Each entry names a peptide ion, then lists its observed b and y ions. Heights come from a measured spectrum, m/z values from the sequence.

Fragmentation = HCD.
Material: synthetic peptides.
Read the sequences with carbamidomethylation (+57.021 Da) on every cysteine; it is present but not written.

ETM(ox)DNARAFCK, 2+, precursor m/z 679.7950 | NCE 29
147.113;46.6 "y(1)"
231.098;12.0 "b(2)"
307.143;100.0 "y(2)"
433.719;34.6 "y(7)²⁺"
454.212;13.3 "y(3)"
525.249;13.9 "y(4)"
564.750;62.1 "y(9)²⁺"
615.274;46.1 "y(10)²⁺"
752.387;12.9 "y(6)"
866.430;30.7 "y(7)"
981.457;40.5 "y(8)"
1052.447;28.7 "b(9)"
1128.492;25.8 "y(9)"
1212.477;19.9 "b(10)"

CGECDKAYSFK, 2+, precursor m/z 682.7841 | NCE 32
147.113;100.0 "y(1)"
218.059;44.6 "b(2)"
294.181;52.9 "y(2)"
347.102;59.6 "b(3)"
381.213;50.6 "y(3)"
507.133;7.4 "b(4)"
509.737;14.6 "y(8)²⁺"
536.197;5.0 "b(9)²⁺"
544.277;35.5 "y(4)"
602.769;35.3 "y(10)²⁺"
615.314;35.4 "y(5)"
622.160;20.2 "b(5)"
743.409;23.4 "y(6)"
750.255;11.2 "b(6)"
821.292;22.5 "b(7)"
858.436;25.0 "y(7)"
984.355;17.9 "b(8)"
1018.466;45.6 "y(8)"
1071.387;15.7 "b(9)"
1147.509;16.4 "y(9)"
1204.530;15.2 "y(10)"
1218.455;6.9 "b(10)"

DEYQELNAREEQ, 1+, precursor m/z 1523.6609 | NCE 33
245.077;22.4 "b(2)"
408.140;21.6 "b(3)"
536.199;19.4 "b(4)"
561.263;17.8 "y(4)"
632.300;25.0 "y(5)"
665.241;72.6 "b(5)"
746.343;13.7 "y(6)"
778.325;23.5 "b(6)"
859.427;81.6 "y(7)"
963.405;23.2 "b(8)"
988.469;11.7 "y(8)"
1119.506;31.6 "b(9)"
1248.549;17.7 "b(10)"
1279.591;63.7 "y(10)"
1377.592;48.4 "b(11)"
1408.634;100.0 "y(11)"

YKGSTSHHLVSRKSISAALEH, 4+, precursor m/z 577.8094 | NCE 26
156.077;24.0 "y(1)"
235.124;1.5 "y(4)²⁺"
285.119;2.1 "y(2)"
292.166;10.7 "b(2)"
349.187;0.6 "b(3)"
381.182;1.2 "b(7)²⁺"
436.219;0.7 "b(4)"
449.712;5.1 "b(8)²⁺"
469.241;0.6 "y(4)"
506.254;4.3 "b(9)²⁺"
516.627;14.9 "y(14)³⁺"
540.278;0.7 "y(5)"
555.788;1.1 "b(10)²⁺"
562.313;4.2 "y(15)³⁺"
591.324;1.2 "y(16)³⁺"
599.831;0.8 "y(11)²⁺"
625.006;2.7 "y(17)³⁺"
627.310;1.0 "y(6)"
637.678;2.1 "b(18)³⁺"
649.365;9.3 "y(12)²⁺"
654.017;2.7 "y(18)³⁺"
673.024;100.0 "y(19)³⁺"
675.373;3.1 "b(19)³⁺"
705.907;10.7 "y(13)²⁺"
715.722;9.0 "y(20)³⁺"
718.387;9.1 "b(20)³⁺"
761.358;3.3 "b(7)"
774.436;3.8 "y(14)²⁺"

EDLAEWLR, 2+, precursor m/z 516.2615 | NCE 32
175.119;23.6 "y(1)"
245.077;30.9 "b(2)"
288.203;17.3 "y(2)"
337.685;0.6 "y(5)²⁺"
358.161;6.5 "b(3)"
394.227;1.4 "y(6)²⁺"
429.198;1.5 "b(4)"
474.282;65.9 "y(3)"
603.325;86.5 "y(4)"
674.362;100.0 "y(5)"
787.446;33.6 "y(6)"
902.473;9.8 "y(7)"

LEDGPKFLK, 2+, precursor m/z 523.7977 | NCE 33
147.113;41.1 "y(1)"
243.134;44.4 "b(2)"
260.197;11.1 "y(2)"
316.710;1.6 "y(5)²⁺"
345.221;20.3 "y(6)²⁺"
358.161;11.6 "b(3)"
402.734;23.0 "y(7)²⁺"
407.265;14.2 "y(3)"
415.182;2.0 "b(4)"
467.256;27.6 "y(8)²⁺"
512.235;0.5 "b(5)"
535.360;3.5 "y(4)"
632.413;16.0 "y(5)"
640.330;8.9 "b(6)"
689.434;59.2 "y(6)"
787.398;27.5 "b(7)"
804.461;100.0 "y(7)"
900.483;11.8 "b(8)"
933.504;45.8 "y(8)"